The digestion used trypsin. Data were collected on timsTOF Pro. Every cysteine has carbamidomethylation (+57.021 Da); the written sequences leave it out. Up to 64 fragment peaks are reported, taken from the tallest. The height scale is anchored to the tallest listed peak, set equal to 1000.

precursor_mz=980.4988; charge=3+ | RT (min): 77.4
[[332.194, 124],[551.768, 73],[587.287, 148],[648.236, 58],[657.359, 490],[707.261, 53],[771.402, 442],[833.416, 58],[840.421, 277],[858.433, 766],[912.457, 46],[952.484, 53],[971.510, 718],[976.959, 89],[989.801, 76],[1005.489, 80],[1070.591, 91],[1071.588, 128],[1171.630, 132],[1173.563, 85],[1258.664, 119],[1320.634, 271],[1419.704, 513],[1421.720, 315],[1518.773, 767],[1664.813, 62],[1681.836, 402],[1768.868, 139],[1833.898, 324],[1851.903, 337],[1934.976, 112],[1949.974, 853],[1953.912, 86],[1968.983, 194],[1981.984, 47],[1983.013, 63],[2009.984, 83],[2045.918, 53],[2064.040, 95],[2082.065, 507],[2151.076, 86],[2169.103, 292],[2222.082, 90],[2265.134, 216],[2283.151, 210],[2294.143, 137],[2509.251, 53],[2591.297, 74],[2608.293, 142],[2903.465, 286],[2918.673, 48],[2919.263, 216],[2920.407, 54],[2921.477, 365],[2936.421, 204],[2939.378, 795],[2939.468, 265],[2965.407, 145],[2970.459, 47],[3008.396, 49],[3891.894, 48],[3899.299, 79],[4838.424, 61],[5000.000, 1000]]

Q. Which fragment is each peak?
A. y3 332.194, b9^2 551.768, b10^2 587.287, y6 657.359, y7 771.402, y8-H2O 840.421, y8 858.433, y9 971.510, y10 1070.591, y11 1171.630, b10 1173.563, y12 1258.664, b11 1320.634, b12 1419.704, y13 1421.720, b13 1518.773, b14-NH3 1664.813, b14 1681.836, b15 1768.868, b16-H2O 1851.903, b17 1968.983, b18-H2O 2064.040, b18 2082.065, b19-H2O 2151.076, b19 2169.103, y21 2265.134, b20 2283.151, b22 2509.251, b23-NH3 2591.297, b23 2608.293

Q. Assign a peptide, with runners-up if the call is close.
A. RFEELGQNQAFVVYSTVLSNPEVQGK (prob. 0.99)

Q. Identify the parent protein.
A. Beta-galactosidase (XAT740_LOCUS13278, A0A814GYE9, Adineta ricciae), residues 583 to 608 (not unique: other genes encoding it, 1).

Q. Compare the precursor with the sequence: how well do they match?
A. Calculated m/z: 980.5014; error: -2.7 ppm.

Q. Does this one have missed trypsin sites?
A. missed=1; after R1.